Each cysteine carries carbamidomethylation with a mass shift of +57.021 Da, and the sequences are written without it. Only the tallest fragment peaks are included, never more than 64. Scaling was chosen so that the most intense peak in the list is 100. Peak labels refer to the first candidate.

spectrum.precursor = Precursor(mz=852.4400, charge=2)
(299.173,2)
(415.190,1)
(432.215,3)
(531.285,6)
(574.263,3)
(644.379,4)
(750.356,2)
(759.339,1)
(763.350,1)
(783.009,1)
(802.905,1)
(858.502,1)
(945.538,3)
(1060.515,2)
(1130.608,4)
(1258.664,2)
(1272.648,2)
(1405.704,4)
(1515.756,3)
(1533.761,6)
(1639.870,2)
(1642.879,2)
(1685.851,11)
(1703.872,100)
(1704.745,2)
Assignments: [(1703.872, "precursor"), (1533.761, "y12"), (531.285, "y4"), (1130.608, "y9"), (644.379, "y5"), (1405.704, "y11"), (1515.756, "y12-H2O"), (945.538, "y7"), (432.215, "y3"), (574.263, "b5"), (1272.648, "b11"), (299.173, "b3"), (1060.515, "b9"), (1258.664, "y10"), (802.905, "y13^2"), (759.339, "b7"), (858.502, "y6"), (415.190, "y3-NH3")]
Top candidate: VAQM[+15.9949]QGQSK[+86.0368]IVQER
Confidence in the match: very likely
PTMs: oxidation on M4 and hydroxyisobutyrylation on K9; Elemental formula: C70H122N22O25S; Calculated mass: 1702.8672 Da; Share of listed intensity explained: 87%; Bonds covered: 10 of 13; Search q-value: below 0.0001; Protein: Cytochrome P450 7B1 (Cyp7b1, Q60991); Location: 252-265; Organism: Mus musculus

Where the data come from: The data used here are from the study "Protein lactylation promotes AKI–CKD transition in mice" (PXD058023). Sample: Mus musculus. Recorded for this sample: material: kidney. Protein digestion was performed with trypsin. MS/MS acquired on timsTOF Pro. Peaks come from MaxQuant's processed lists, in which most multiply charged fragments are given as 1+.